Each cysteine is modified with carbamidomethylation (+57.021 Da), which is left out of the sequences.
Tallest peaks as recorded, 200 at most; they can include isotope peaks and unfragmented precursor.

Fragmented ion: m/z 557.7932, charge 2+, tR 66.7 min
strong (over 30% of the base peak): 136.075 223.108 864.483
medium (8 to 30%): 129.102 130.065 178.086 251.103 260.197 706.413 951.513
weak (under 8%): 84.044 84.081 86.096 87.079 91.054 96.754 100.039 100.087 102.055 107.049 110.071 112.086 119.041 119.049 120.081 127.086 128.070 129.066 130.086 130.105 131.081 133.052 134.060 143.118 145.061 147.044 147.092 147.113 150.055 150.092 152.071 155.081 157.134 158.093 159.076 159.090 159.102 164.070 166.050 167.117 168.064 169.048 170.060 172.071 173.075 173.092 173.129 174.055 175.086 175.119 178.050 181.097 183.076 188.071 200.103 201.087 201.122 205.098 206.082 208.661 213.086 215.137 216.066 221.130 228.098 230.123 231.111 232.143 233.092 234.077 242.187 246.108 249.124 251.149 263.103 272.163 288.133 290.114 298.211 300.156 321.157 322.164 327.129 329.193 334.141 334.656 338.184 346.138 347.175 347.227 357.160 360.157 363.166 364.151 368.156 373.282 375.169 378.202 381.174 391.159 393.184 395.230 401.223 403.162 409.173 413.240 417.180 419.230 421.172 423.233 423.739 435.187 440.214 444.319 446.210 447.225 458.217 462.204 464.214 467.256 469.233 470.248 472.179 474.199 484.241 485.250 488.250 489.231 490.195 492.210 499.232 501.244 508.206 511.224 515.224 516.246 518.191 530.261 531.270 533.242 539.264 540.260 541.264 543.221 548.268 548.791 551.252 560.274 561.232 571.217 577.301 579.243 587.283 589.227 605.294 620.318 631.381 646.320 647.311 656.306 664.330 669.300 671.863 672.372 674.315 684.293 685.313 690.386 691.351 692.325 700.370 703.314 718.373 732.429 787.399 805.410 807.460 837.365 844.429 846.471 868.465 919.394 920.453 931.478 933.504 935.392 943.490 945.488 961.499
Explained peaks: 147.113 is y1, 260.197 is y2, 373.282 is y3, 444.319 is y4, 706.413 is y6, 807.460 is y7, 864.483 is y8, 951.513 is y9, 251.103 is b2, 409.173 is b4, 129.102 is y1-H2O, 130.086 is y1-NH3, 242.187 is y2-H2O, 395.230 is y7-H2O++, 846.471 is y8-H2O, 423.739 is y8-H2O++, 933.504 is y9-H2O, 467.256 is y9-H2O++, 233.092 is b2-H2O, 290.114 is b3-H2O, 391.159 is b4-H2O, 223.108 is a2, 381.174 is a4, 548.791 is parent-H2O++, 131.081 is internal GT-CO, 145.061 is internal SG, 159.076 is internal GT, 221.130 is internal TF-CO, 228.098 is internal SGT-H2O, 231.111 is internal TF-H2O, 246.108 is internal SGT, 249.124 is internal TF, 263.103 is internal FD, 298.211 is internal AIL, 300.156 is internal DAI, 334.141 is internal FDA, 346.138 is internal TFD-H2O, 364.151 is internal TFD, 413.240 is internal DAIL, 421.172 is internal GTFD, 435.187 is internal TFDA, 447.225 is internal FDAI, 84.081 is imm(K-NH3), 86.096 is imm(L/I), 120.081 is imm(F), 136.075 is imm(Y), 130.105 is y1-H2O iso1
Rank 1: YSGTFDAILK 99%
Modified residues: none
Molecular formula: C52H79N11O16
Error: +1.1 ppm
Explained intensity: 62%
Backbone bonds with an ion: 8 of 9
From protein: Peroxisomal nicotinamide adenine dinucleotide carrier (KIW84_063108, A0A9D4W6T9)

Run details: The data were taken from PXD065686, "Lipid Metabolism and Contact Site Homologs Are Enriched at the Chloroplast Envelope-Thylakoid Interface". The origin of the sample is Lathyrus oleraceus. The sample: material: chloroplast membrane fraction; extract: sucrose gradient membrane fraction, in-gel tryptic digest. Peptides were produced with trypsin as the protease. Spectra were acquired on Orbitrap Eclipse.